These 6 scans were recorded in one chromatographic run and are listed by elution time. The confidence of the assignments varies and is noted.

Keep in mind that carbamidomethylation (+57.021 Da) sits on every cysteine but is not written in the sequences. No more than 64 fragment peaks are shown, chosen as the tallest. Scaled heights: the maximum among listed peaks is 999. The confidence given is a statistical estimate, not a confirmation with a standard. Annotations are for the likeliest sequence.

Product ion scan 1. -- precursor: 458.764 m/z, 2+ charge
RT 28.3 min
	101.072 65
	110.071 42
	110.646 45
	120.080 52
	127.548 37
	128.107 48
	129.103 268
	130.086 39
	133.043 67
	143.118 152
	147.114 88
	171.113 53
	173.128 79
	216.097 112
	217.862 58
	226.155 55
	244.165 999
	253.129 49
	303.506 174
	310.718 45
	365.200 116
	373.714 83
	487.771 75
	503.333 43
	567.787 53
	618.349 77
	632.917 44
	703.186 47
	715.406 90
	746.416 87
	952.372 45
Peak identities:
y1 +K	147.114
y4 +SIR	503.333
y5 +D	618.349
y6 +Q	746.416
y6^2	373.714
b2 +GL	171.113
y1-H2O	129.103
y1-NH3	130.086
y6-NH3^2	365.200
a2	143.118
immonium Q	101.072
Call: GLQDSIRK
Conf.: 80%

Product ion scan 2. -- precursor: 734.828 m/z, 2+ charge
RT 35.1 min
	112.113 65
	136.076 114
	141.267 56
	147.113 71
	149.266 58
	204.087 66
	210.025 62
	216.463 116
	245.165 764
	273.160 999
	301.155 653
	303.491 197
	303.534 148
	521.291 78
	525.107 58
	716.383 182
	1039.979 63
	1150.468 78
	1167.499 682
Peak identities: no ion series assigned
Call: unassigned

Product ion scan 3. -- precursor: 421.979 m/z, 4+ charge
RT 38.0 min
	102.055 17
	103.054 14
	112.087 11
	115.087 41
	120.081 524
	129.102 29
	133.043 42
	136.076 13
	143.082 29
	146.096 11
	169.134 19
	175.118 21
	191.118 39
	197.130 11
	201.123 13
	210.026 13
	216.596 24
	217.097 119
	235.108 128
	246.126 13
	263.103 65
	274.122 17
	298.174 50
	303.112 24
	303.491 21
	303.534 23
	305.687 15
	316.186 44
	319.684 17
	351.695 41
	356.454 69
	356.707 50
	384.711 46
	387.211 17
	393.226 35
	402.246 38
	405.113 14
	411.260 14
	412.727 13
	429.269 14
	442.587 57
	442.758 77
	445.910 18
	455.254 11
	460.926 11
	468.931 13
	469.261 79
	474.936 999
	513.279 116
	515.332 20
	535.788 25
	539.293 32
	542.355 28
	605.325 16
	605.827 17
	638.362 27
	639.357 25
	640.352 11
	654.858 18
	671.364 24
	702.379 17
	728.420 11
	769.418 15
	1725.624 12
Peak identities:
y1 +R	175.118
y6^2	393.226
y7^2 +V	442.758
y9^2 +GE	535.788
y11^3 +VR	442.587
y12^3 +P	474.936
y12^4	356.454
y13^2 +D	769.418
y13^3	513.279
b2 +FD	263.103
y5-NH3	671.364
y6-NH3^2	384.711
y10-NH3^2	605.325
y11-NH3^2	654.858
a2	235.108
internal-PV-CO	169.134
internal-PV	197.130
internal-PVRGE	539.293
internal-PVRGEV	638.362
immonium E	102.055
immonium R-NH3	112.087
immonium F	120.081
immonium Y	136.076
y12^4 iso1	356.707
y10-NH3^2 iso1	605.827
Call: FDPVRGEVPPRYPR
Conf.: 85%

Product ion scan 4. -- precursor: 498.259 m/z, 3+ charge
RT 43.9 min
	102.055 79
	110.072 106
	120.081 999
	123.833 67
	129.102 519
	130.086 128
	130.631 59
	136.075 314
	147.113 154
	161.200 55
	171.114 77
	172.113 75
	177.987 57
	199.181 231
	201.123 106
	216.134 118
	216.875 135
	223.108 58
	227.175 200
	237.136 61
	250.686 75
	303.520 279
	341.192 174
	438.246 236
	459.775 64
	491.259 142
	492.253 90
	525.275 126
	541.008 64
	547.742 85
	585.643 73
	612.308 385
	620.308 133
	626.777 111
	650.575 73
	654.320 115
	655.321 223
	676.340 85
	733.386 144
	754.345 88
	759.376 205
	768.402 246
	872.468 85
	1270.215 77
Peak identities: no ion series assigned
Call: no confident match

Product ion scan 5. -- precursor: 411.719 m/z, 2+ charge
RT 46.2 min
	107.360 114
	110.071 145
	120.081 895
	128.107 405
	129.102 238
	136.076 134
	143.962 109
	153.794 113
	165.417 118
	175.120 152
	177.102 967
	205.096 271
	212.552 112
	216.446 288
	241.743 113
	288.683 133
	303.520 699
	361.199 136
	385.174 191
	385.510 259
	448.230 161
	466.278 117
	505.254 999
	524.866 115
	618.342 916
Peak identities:
y1 +R	175.120
y3 +CI	448.230
y4 +G	505.254
y5 +L	618.342
b2 +GF	205.096
a2	177.102
immonium F	120.081
Call: GFLGCIR
Conf.: 75%

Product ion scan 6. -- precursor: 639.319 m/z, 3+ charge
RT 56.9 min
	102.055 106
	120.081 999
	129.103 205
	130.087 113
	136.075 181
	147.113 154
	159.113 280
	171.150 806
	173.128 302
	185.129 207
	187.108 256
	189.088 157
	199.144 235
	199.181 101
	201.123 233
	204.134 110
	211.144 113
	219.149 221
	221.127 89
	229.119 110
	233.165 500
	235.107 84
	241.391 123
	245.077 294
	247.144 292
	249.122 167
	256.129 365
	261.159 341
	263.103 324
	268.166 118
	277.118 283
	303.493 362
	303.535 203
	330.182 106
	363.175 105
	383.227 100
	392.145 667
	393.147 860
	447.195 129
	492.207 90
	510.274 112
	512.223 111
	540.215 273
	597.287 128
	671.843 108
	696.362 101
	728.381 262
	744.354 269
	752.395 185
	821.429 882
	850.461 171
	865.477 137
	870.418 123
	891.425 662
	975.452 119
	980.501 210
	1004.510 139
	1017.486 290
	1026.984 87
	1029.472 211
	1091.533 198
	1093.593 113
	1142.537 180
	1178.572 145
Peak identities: no ion series assigned
Call: unassigned

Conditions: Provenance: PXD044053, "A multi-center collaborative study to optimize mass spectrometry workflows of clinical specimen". In terms of species, the sample is from Homo sapiens. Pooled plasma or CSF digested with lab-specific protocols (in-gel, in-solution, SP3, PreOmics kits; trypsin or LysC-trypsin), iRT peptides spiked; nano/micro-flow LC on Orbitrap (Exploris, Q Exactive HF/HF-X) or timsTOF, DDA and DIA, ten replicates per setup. Proteins were cut into peptides with trypsin. The experiment used HCD for fragmentation.